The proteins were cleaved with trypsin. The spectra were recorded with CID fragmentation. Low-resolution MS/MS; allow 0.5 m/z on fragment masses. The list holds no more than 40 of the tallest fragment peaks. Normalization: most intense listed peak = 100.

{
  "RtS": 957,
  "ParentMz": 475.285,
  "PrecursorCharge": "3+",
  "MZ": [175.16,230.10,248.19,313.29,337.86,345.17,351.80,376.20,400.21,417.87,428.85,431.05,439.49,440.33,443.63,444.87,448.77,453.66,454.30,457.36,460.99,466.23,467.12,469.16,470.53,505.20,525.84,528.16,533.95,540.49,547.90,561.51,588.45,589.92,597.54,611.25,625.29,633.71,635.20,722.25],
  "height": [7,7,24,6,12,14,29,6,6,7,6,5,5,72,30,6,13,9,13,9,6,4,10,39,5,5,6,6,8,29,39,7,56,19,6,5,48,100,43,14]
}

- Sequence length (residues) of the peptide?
  Peptide length = 10 residues.

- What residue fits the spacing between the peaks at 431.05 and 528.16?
  Observed 97.11, residue mass 97.05, matched to proline (P).

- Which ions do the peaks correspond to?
  m/z 175.16: y1 +R
m/z 431.05: y5
m/z 528.16: y6 +P
m/z 313.29: y7++ +P
m/z 722.25: y8 +P
m/z 540.49: y9++ +K[TMT6plex]
m/z 345.17: b1 +[TMT6plex]-D
m/z 351.80: b2++ +K[TMT6plex]
m/z 400.21: b3++ +P
m/z 448.77: b4++ +P
m/z 525.84: b6++ +PG
m/z 561.51: b7++ +A
m/z 589.92: b8++ +G
m/z 625.29: y7 or b9++
m/z 469.16: prec-H2O+++

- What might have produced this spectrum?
  [TMT6plex]-DK[TMT6plex]PPPGAGAR (prob. 0.99)

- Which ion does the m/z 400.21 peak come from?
  The annotation at m/z 400.21 is b3++, which stands for the first 3 residues (DKP), charge 2+.

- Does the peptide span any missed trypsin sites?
  No, none.